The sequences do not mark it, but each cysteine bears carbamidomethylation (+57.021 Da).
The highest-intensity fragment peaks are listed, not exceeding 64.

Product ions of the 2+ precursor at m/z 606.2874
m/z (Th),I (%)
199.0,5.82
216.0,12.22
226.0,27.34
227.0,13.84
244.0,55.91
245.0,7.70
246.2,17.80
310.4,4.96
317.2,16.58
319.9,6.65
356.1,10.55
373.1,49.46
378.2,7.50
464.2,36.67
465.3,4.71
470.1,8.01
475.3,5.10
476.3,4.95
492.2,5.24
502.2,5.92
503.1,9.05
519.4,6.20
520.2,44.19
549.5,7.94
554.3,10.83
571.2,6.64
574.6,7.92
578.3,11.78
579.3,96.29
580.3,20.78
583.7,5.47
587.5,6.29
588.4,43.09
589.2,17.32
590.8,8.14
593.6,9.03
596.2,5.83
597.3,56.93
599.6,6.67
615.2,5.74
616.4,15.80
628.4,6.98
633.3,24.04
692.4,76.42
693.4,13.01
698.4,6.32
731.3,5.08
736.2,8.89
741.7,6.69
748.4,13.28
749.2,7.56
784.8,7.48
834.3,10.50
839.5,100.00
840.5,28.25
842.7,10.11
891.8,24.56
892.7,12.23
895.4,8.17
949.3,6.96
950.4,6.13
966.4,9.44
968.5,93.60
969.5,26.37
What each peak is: y2 +AR = 246.2, y3 +A = 317.2, y4 +F = 464.2, y5 +D = 579.3, y6 +L = 692.4, y7 +F = 839.5, y8 +E = 968.5, y9++ +E = 549.5, b2 +NE = 244.0, b3 +E = 373.1, b4 +F = 520.2, b5 +L = 633.3, b6 +D = 748.4, b7 +F = 895.4, b8 +A = 966.4, b2-H2O = 226.0, b3-NH3 = 356.1, b4-H2O = 502.2, b4-NH3 = 503.1, b5-H2O = 615.2, b5-NH3 = 616.4, b6-NH3 = 731.3, b8-NH3 = 949.3, a2 = 216.0, a4 = 492.2, parent-H2O++ = 597.3, y4 isotope = 465.3, y5 isotope = 580.3, y6 isotope = 693.4, b6 isotope = 749.2, y7 isotope = 840.5, y8 isotope = 969.5
Top candidate: NEEFLDFAAR (99%)
Mods: none
Chemical formula: C54H78N14O18
Calculated monoisotopic mass: 1210.5619 Da
Precursor mass error: -1.3 ppm
Bond coverage: 8 of 9
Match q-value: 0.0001
From protein: Uncharacterized protein (Tb06.4F7.230, Q586A6)
Residues: 84-93
Protein's organism: Trypanosoma brucei
Residues whose order the peaks leave open: A9-R10

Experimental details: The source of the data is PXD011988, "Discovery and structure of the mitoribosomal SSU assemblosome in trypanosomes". The sample analysed here came from Trypanosoma brucei brucei TREU927. Sample conditions: strain: TREU927; material: affinity-purified mitoribosomal small subunit assembly intermediate. The peptides come from proteins digested with trypsin. Acquisition instrument: LTQ Orbitrap Elite. Fragment masses are of low resolution, good to about 0.5 m/z.